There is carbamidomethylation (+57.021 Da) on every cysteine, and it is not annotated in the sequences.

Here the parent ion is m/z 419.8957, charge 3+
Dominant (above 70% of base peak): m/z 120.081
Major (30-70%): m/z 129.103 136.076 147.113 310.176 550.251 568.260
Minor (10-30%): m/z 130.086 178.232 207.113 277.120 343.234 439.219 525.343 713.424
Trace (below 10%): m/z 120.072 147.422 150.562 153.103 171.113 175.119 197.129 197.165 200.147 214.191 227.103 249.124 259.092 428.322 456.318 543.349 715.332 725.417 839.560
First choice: KLTLSFEEYK, 0.99
Modifications: none; Calculated monoisotopic mass: 1256.6653 Da; Error: +0.0 ppm; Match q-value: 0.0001; Precursor neutral mass: 1256.665 Da
Fragment ions: imm. F 120.08; y2 310.18; y4 568.26; y1-H2O 129.10; y1 147.11; y4-H2O 550.25; imm. Y 136.08; y1-NH3 130.09; y3 439.22; b5-H2O 525.34; FE internal 277.12; b3 343.23; b4 456.32; EE internal 259.09; y5 715.33; b5 543.35; a4 428.32; FE-CO internal 249.12; a2 214.19

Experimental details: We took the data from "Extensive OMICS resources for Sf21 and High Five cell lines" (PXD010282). Organisms in this study: Spodoptera frugiperda and Trichoplusia ni. Sample conditions: strain: High Five; material: cells; extract: tryptic peptides, high pH reversed-phase prefractionated; method: MaxQuant Andromeda peak list, HCD FTMS. The sample was digested using trypsin. Processing: isotope clusters collapsed and converted to charge 1; other peaks left as measured.